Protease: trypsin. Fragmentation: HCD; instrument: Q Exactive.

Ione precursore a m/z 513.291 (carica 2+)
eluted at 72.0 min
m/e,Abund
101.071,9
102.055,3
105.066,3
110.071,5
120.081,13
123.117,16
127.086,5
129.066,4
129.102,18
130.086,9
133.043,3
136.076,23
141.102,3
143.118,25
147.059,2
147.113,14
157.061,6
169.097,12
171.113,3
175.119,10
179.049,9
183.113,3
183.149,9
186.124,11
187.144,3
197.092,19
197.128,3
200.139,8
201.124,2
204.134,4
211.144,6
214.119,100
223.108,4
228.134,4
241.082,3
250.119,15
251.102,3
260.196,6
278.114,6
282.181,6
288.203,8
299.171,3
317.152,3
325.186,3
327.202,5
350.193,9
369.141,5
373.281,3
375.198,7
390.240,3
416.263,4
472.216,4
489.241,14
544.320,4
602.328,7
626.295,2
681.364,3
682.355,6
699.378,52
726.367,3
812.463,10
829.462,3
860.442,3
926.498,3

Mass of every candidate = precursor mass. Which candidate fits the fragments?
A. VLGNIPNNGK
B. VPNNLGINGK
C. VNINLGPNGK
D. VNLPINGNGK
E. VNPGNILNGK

D
Matched ions (b and y): 3 for A, 5 for B, 8 for C, 11 for D and 5 for E.

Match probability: 0.99
Fragment matches:
y1-H2O: 129.102
y1-NH3: 130.086
y1: 147.113
internal LP-CO: 183.149
a2: 186.124
b2-NH3: 197.092
internal NL-CO: 200.139
y2: 204.134
internal LP: 211.144
b2: 214.119
internal NL: 228.134
internal NLP: 325.186
b3: 327.202
y7++: 350.193
y4: 375.198
y5-NH3: 472.216
y5: 489.241
y6: 602.328
y7-NH3: 682.355
y7: 699.378
y8: 812.463
y9: 926.498